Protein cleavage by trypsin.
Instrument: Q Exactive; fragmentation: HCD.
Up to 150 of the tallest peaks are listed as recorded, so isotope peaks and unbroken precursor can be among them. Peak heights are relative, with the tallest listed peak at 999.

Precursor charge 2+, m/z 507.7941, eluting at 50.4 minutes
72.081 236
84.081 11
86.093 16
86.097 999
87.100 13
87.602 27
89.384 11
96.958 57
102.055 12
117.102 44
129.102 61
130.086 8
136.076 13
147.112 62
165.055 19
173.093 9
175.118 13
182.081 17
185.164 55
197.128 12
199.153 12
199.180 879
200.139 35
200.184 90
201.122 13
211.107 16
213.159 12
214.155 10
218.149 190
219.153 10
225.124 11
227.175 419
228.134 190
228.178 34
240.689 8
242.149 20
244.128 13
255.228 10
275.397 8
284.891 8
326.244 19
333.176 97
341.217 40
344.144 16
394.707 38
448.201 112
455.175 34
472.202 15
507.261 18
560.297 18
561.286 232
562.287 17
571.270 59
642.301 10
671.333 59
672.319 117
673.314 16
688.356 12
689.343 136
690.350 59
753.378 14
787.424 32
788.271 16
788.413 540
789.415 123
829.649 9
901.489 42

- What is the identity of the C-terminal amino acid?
  That is lysine (K).

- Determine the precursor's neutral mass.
  Computed: 1013.574 Da. Method: (m/z − 1.00728) × 2.

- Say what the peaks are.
  y1 +K at 147.112, y2 +A at 218.149, y3 +N(deam) at 333.176, y4 +D at 448.201, y5 +I at 561.286, y6 +Q at 689.343, y7 +V at 788.413, y7^2+ at 394.707, y8 +I at 901.489, b2 +LI at 227.175, b3 +V at 326.244, y1-H2O at 129.102, y1-NH3 at 130.086, y2-H2O at 200.139, y2-NH3 at 201.122, y6-H2O at 671.333, y6-NH3 at 672.319, a2 at 199.180, internal IV-CO at 185.164, internal IV at 213.159, internal QI-CO at 214.155, internal VQ at 228.134, internal QI at 242.149, internal IVQ at 341.217, internal IDN(deam) at 344.144, internal QIDN(deam) at 472.202, immonium V at 72.081, immonium K-NH3 at 84.081, immonium L/I at 86.097, immonium L/I M+1 at 87.100, a2 M+1 at 200.184, y2 M+1 at 219.153, b2 M+1 at 228.178, y5 M+1 at 562.287, y6 M+1 at 690.350, y7 M+1 at 789.415

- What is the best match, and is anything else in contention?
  {"LIVQIDN(deam)AK": "99%"}

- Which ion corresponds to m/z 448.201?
  Assignment for m/z 448.201: y4, i.e. the last 4 residues (DNAK), charge 1+.

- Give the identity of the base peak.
  m/z 86.097 is assigned as immonium L/I, that is, the immonium ion of leucine or isoleucine.

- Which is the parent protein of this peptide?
  Keratin, type I cuticular Ha7 (KRT37, O76014), residues 175 to 183; number of other genes with the same peptide: 1.